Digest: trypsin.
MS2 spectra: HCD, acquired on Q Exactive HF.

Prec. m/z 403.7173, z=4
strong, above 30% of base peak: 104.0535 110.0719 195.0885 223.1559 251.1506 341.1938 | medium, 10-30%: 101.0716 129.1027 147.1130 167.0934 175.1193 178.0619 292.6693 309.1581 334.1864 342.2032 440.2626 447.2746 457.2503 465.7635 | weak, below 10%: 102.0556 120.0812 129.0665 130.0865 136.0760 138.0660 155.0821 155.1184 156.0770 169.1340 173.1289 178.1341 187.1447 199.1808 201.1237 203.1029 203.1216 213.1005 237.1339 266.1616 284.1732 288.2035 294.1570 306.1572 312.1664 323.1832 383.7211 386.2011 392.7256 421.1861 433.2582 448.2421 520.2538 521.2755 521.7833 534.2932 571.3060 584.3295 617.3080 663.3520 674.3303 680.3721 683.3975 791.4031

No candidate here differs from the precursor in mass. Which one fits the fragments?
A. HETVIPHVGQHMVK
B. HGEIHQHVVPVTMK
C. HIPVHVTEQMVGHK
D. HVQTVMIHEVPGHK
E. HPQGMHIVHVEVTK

The peptide is HIPVHVTEQMVGHK (C). Ion matches (b and y): 2 for A, 2 for B, 14 for C, 4 for D and 1 for E.

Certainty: 0.99
Labelled peaks:
147.11	y1
284.17	y2
341.19	y3
440.26	y4
571.31	y5
251.15	b2
447.27	b4
584.33	b5
292.67	b5(2+)
683.40	b6
342.20	b6(2+)
392.73	b7(2+)
457.25	b8(2+)
521.28	b9(2+)
129.10	y1-18
130.09	y1-17
266.16	y2-18
323.18	y3-18
383.72	b7-18(2+)
448.24	b8-18(2+)
223.16	a2
167.09	internal-GH-28
173.13	internal-VT-28
195.09	internal-GH
201.12	internal-VT
237.13	internal-VH
294.16	internal-VGH
334.19	internal-PVH
433.26	internal-PVHV
663.35	internal-PVHVTE
101.07	imm(Q)
102.06	imm(E)
104.05	imm(M)
110.07	imm(H)